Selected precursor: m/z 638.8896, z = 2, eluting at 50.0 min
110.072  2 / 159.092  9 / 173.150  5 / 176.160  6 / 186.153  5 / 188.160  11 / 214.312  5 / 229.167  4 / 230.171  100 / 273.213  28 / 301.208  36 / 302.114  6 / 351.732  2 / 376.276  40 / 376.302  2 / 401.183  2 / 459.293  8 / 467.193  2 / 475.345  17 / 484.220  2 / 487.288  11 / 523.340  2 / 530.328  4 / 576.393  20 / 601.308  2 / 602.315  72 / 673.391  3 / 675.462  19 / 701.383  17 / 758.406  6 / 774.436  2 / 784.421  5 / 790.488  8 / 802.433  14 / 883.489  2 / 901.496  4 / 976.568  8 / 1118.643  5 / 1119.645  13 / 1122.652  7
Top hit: (+229.16)-AWDVTVK(+229.16)
Probability: 0.99
Runners-up: none
PTMs: a TMT 6/10/11-plex tag on the N-terminus and a TMT 6/10/11-plex tag on K7
Elemental formula: C54[13C]8H99N11[15N]2O15
Calculated mass: 1275.7593 Da
Precursor mass error: +4.2 ppm
Share of listed intensity explained: 84%
Cleavages seen: 6 of 6
From protein: Glycogen phosphorylase, muscle form (Pygm, Q9WUB3)
Precursor neutral mass: 1275.765 Da
Order taken from the database: none
Fragment annotation: 159.092 [imm. W] | 230.171 [whole tag] | 273.213 [a1] | 301.208 [b1] | 302.114 [internal WD] | 376.276 [y1] | 401.183 [internal WDV] | 459.293 [a2] | 475.345 [y2] | 487.288 [b2] | 576.393 [y3] | 602.315 [b3] | 673.391 [a4] | 675.462 [y4] | 701.383 [b4] | 774.436 [a5] | 784.421 [b5-H2O] | 790.488 [y5] | 802.433 [b5] | 883.489 [b6-H2O] | 901.496 [b6] | 976.568 [y6]

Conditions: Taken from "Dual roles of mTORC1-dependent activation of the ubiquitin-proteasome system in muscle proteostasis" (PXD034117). The sample originates from Mus musculus. Sample details: material: skeletal muscle. The peptides result from digestion with trypsin. What were the spectra measured on? Q Exactive HF.